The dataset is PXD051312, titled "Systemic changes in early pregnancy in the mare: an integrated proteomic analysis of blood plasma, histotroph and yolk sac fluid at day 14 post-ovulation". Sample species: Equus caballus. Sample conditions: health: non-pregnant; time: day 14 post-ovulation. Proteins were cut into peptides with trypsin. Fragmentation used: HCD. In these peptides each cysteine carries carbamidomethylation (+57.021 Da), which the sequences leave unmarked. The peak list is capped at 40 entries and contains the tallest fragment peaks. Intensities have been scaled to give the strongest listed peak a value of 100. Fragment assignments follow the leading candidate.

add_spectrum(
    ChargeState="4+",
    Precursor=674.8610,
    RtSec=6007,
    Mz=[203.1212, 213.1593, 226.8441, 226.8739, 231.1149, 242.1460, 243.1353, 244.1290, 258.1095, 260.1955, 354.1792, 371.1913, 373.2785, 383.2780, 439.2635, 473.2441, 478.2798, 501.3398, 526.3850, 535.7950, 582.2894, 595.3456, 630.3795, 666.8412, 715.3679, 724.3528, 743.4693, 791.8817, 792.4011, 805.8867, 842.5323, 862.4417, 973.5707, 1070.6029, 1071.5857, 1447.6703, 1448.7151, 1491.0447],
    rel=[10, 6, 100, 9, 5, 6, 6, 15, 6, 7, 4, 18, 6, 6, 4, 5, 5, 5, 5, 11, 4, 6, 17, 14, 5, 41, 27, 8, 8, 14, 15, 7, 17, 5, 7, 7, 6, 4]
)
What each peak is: 260.1955 y2, 373.2785 y3, 501.3398 y4, 630.3795 y5, 743.4693 y6, 842.5323 y7, 973.5707 y8, 383.2780 b3, 478.2798 b8^2+, 535.7950 b9^2+, 666.8412 b11^2+, 724.3528 b12^2+, 805.8867 b13^2+, 862.4417 b14^2+, 203.1212 internal MV-CO, 213.1593 internal VI, 231.1149 internal MV, 243.1353 internal EL, 258.1095 internal EQ, 371.1913 internal IEQ, 473.2441 internal MVIE
Interpretation: LLRKELSDDFDDYIMVIEQIIK
Certainty: 99%
Other contenders: none close
Mods: none
Formula: C122H198N28O38S
Theoretical neutral mass: 2695.4143 Da
Precursor mass error: +0.2 ppm
Explained intensity: 55%
Backbone bonds with an ion: 13 of 21
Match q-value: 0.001
Protein's organism: Equus caballus